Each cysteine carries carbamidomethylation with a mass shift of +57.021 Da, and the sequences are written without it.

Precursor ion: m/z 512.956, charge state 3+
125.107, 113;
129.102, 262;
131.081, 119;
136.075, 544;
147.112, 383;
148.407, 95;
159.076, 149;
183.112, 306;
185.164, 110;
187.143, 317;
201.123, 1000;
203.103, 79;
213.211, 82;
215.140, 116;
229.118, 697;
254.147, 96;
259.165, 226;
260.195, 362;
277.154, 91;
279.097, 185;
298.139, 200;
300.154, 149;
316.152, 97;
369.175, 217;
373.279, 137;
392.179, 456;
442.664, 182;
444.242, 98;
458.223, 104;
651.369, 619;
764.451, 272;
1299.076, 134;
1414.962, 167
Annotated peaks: 147.112 is y1 +K, 260.195 is y2 +L, 373.279 is y3 +I, 187.143 is y3++, 651.369 is y5 +YD, 764.451 is y6 +L, 229.118 is b2 +ID, 129.102 is y1-H2O, 201.123 is a2, 131.081 is SA-CO internal, 159.076 is SA internal, 203.103 is TT internal, 215.140 is TL internal, 277.154 is LY internal, 279.097 is YD internal, 298.139 is DLS-H2O internal, 316.152 is DLS internal, 392.179 is LYD internal, 136.075 is Imm-Y
Top hit: IDLSAATTLYDILK
Conf.: highly likely, 90%
Alternative assignments: nothing close
Modifications: none; Elemental formula: C70H117N15O23; Calculated monoisotopic mass: 1535.8447 Da; Protein: DUF4139 domain-containing protein (HMPREF9195_00629, A0AA87TFT8); Protein positions: 102-115; Precursor neutral mass: 1535.846 Da

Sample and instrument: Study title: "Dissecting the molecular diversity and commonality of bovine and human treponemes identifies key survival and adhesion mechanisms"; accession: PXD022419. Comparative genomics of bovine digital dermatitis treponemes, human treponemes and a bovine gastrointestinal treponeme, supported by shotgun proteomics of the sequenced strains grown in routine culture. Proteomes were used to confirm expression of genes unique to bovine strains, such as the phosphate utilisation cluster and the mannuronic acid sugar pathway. enzyme=trypsin. Data acquired on Q Exactive.